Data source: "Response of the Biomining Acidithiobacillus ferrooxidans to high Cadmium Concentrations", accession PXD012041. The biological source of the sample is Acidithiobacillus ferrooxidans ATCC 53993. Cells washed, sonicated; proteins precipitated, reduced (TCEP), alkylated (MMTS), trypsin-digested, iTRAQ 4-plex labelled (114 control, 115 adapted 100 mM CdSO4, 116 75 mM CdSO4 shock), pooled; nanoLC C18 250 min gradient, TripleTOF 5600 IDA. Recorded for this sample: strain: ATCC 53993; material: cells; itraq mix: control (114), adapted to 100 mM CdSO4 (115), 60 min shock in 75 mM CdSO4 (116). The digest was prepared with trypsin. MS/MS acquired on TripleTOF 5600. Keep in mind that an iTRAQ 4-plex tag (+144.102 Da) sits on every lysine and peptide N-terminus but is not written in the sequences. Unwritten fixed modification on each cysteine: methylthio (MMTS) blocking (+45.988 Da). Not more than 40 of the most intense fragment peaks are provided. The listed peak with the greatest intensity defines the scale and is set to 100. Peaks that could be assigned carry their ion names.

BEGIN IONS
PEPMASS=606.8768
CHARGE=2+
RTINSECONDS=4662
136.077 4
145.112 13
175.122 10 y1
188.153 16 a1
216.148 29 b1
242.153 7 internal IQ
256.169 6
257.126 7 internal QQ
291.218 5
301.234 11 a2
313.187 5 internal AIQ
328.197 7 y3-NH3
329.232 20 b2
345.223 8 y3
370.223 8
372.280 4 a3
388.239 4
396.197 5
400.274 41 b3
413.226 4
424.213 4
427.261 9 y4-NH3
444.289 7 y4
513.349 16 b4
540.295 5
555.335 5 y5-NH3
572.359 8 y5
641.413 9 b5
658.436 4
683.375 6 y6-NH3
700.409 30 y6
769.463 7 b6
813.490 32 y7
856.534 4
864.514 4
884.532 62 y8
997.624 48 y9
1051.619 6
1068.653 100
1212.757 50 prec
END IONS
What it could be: {"AIAIQQVGIR": 0.99}
Modified residues: only the fixed ones
Calculated mass: 1211.7472 Da
Error: -6.7 ppm
Share of listed intensity explained: 72%
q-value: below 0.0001
Protein's organism: Acidithiobacillus ferrooxidans
Neutral mass: 1211.739 Da
Residues whose order the peaks leave open: G8-I9